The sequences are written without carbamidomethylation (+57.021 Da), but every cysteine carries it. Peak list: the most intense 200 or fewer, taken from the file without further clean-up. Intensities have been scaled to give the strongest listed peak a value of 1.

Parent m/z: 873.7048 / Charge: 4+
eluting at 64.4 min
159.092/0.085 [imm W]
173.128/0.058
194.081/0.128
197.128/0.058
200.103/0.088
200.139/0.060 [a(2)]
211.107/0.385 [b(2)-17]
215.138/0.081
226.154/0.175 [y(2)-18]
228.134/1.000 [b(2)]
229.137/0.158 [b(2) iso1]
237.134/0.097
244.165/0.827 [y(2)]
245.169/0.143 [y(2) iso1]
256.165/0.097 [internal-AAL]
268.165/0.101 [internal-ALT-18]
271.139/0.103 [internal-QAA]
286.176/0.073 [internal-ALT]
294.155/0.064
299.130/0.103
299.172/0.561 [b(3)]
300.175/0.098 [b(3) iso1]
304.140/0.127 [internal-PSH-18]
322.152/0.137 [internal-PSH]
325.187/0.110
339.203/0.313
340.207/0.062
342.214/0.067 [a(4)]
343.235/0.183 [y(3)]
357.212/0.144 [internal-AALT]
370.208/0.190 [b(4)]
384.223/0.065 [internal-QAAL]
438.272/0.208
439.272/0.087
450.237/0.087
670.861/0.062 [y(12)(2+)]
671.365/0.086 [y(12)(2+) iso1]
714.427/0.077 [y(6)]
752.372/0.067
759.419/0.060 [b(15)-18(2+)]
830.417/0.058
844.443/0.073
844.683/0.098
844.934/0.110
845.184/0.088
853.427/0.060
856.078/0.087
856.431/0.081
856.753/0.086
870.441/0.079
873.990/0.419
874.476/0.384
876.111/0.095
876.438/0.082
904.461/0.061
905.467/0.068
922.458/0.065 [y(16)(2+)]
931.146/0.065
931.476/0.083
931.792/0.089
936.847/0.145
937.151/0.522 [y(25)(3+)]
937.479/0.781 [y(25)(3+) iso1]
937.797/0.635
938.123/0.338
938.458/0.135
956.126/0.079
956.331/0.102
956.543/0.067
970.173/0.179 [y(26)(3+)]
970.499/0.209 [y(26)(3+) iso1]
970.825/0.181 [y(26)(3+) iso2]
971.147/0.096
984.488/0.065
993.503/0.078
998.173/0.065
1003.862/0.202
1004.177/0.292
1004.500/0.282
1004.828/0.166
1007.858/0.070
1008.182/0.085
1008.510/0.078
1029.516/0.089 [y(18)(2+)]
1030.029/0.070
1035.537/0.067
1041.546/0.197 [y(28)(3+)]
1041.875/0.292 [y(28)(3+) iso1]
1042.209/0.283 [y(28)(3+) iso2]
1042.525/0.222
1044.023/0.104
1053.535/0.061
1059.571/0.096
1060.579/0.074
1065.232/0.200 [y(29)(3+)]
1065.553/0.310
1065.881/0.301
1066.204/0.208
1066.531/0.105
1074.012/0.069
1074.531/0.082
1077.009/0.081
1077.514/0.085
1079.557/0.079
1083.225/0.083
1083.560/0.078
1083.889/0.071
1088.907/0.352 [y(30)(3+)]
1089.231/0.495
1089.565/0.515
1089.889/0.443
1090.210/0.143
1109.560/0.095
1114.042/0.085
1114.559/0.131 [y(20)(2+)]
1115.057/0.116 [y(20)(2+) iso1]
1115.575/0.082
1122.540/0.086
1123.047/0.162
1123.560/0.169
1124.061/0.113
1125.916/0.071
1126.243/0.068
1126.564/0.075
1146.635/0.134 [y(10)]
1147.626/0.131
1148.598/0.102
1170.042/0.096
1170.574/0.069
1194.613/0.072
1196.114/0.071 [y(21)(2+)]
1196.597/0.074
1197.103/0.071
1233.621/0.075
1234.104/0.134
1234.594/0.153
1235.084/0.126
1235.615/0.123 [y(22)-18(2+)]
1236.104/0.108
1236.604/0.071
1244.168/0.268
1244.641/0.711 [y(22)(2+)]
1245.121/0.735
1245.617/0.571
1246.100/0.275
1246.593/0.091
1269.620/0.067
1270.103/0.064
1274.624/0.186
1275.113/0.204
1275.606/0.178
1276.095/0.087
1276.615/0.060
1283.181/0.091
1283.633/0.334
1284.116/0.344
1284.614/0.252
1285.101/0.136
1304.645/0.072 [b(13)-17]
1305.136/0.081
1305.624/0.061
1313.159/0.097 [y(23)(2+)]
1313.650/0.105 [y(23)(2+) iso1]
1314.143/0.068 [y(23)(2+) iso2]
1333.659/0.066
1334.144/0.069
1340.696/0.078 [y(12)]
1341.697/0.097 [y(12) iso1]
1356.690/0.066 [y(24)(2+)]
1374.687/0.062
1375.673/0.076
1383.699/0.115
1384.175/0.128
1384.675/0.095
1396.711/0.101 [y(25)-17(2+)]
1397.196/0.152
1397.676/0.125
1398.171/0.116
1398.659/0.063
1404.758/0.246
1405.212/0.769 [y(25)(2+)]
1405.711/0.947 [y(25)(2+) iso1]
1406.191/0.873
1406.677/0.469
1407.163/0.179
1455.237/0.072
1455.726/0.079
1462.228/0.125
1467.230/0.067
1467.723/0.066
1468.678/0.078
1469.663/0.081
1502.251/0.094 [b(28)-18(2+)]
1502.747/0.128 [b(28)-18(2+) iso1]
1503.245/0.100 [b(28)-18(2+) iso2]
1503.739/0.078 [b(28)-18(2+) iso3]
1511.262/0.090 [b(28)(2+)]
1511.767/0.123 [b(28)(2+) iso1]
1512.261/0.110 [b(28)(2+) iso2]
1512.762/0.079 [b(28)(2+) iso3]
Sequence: VQAALTVPSHPYGITLLN[Deamidated]CDGHSMTLGWKVPK
Estimated probability: 0.60
Competing matches: n/a

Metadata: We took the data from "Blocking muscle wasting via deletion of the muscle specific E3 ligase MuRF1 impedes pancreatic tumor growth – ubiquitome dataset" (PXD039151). Origin (species): Mus musculus. Digestion of the proteins employed trypsin. Mass spectrometer: Orbitrap Fusion Lumos. Fragmentation method: HCD.